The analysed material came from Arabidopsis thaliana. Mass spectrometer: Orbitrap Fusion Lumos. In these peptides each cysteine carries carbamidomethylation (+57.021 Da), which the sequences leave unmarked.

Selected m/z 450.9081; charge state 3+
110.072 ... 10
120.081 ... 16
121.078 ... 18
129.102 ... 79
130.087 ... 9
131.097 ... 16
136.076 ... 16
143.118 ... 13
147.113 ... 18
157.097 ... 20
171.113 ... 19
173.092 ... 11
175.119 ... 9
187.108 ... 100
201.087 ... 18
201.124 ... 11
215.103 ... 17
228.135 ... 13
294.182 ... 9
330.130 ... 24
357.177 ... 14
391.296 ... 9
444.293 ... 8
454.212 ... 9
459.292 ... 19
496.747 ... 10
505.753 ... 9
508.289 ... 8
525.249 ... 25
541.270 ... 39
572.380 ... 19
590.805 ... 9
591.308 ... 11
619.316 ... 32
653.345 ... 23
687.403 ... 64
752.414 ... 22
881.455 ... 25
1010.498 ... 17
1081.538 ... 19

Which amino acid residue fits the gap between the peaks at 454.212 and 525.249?
Between the peaks lies a gap of 71.037, matching alanine (A), for which the residue mass is 71.037.

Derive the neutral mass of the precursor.
1349.702 Da, calculated as (m/z − 1.00728) × 3.

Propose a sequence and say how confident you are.
LGVAEEVKACFK
Match confidence: 99%

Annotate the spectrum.
* 120.081 = Imm-F
* 129.102 = y1-H2O
* 130.087 = y1-NH3
* 143.118 = a2
* 147.113 = y1
* 171.113 = b2
* 228.135 = int. GVA
* 294.182 = y2
* 330.130 = int. AEE
* 357.177 = int. GVAE
* 454.212 = y3
* 496.747 = y8-H2O²⁺
* 505.753 = y8²⁺
* 525.249 = y4
* 541.270 = y9²⁺
* 590.805 = y10²⁺
* 591.308 = y10²⁺ iso1
* 619.316 = y11²⁺
* 653.345 = y5
* 752.414 = y6
* 881.455 = y7
* 1010.498 = y8
* 1081.538 = y9

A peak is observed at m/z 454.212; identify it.
m/z 454.212 = y3; the last 3 residues (CFK), charge 1+.

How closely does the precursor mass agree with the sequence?
theoretical_mz=450.9077; error=+0.8 ppm.

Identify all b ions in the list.
b2.

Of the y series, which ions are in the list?
y1, y2, y3, y4, y5, y6, y7, y8, y9, y10 and y11.